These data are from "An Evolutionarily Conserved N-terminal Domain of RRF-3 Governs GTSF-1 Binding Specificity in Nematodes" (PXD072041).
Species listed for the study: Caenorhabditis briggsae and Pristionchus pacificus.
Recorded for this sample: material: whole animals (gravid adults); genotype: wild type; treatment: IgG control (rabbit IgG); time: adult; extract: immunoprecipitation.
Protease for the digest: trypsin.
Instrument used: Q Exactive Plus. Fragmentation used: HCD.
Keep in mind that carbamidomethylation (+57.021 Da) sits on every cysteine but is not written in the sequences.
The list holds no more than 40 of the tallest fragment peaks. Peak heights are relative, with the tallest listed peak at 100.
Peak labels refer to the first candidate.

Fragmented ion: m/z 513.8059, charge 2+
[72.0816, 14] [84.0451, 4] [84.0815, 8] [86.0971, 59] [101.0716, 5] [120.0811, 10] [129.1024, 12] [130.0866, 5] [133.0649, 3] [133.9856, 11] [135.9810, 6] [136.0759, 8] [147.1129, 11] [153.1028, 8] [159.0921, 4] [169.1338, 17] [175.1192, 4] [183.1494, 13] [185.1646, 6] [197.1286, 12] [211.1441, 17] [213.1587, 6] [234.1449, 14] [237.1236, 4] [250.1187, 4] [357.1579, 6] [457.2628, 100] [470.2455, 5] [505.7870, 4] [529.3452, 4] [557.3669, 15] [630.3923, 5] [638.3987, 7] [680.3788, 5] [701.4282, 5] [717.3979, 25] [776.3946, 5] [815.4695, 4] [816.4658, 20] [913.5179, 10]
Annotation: 147.11: y1 +K, 234.14: y2 +S, 557.37: y5 +PLI, 717.40: y6 +C, 816.47: y7 +V, 913.52: y8 +P, 457.26: y8(2+), 211.14: b2 +LP, 470.25: b4 +VC, 680.38: b6 +PL, 129.10: y1-H2O, 130.09: y1-NH3, 183.15: a2, 169.13: internal PV-CO, 197.13: internal PV, 357.16: internal PVC, 72.08: immonium V, 84.08: immonium K-NH3, 86.10: immonium L/I
Candidate peptides: {"LPVCPLISK": "99%"}
Modifications: only the fixed ones
Calculated mass: 1025.5943 Da
Precursor error: +2.8 ppm
Share of listed intensity explained: 76%
Bonds covered: 7 of 8
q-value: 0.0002
Source protein: Probable arginine--tRNA ligase, cytoplasmic (WBGene00109464, A0A454XR76)
Protein's organism: Pristionchus pacificus
Observed mass: 1025.597 Da